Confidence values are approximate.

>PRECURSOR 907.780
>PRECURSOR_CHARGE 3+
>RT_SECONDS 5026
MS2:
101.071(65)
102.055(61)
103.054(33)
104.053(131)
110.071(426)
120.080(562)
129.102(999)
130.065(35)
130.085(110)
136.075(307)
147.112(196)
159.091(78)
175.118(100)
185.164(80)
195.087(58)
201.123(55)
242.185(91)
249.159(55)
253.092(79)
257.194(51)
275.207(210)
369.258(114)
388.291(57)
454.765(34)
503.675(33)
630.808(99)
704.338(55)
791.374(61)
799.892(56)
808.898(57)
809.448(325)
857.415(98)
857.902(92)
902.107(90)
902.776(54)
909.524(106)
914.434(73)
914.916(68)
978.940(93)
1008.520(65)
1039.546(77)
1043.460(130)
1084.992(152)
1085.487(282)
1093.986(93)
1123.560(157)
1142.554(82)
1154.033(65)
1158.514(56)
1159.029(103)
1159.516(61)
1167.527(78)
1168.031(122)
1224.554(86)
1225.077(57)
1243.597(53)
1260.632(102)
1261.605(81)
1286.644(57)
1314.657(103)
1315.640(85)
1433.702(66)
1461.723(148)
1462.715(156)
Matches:
1. LVRPEVDVMCTAFHDNEETFLKK (confident)
Mods: none | Calculated monoisotopic mass: 2720.3302 Da | Bonds covered: 17 of 22 | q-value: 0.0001 | Protein match: Albumin (ALB, P02768) | Protein positions: 139-161 | Precursor neutral mass: 2720.318 Da
Marked peaks: 129.102 = y1-H2O, 120.080 = imm. F, 110.071 = imm. H, 809.448 = b7, 1085.487 = b19-NH3++, 275.207 = y2, 147.112 = y1, 1123.560 = y9, 1462.715 = b13 iso1, 1084.992 = b19-H2O++, 1461.723 = b13, 104.053 = imm. M, 1043.460 = b18++, 1168.031 = y20-H2O++, 369.258 = b3, 130.085 = y1-NH3, 1159.029 = b20-NH3++, 1314.657 = b12, 1260.632 = y10, 630.808 = y10++, 857.415 = b15++, 978.940 = b17++, 1093.986 = b19++, 242.185 = LK internal, 902.107 = prec-NH3+++, 1142.554 = b10, 185.164 = a2, 253.092 = HD internal, 1167.527 = b20++, 1039.546 = b9, 914.434 = b16++, 1008.520 = y8, 102.055 = imm. E, 791.374 = b14-NH3++, 388.291 = y3, 1158.514 = b20-H2O++, 799.892 = b14++, 704.338 = y11++, 1243.597 = b11, 257.194 = y2-H2O, 454.765 = b8++

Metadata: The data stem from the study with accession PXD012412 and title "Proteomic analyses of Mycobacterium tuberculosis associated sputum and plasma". Species listed for the study: Mycobacterium tuberculosis and Homo sapiens. Enzyme used for proteolysis: trypsin. Instrument and fragmentation method: Q Exactive, HCD.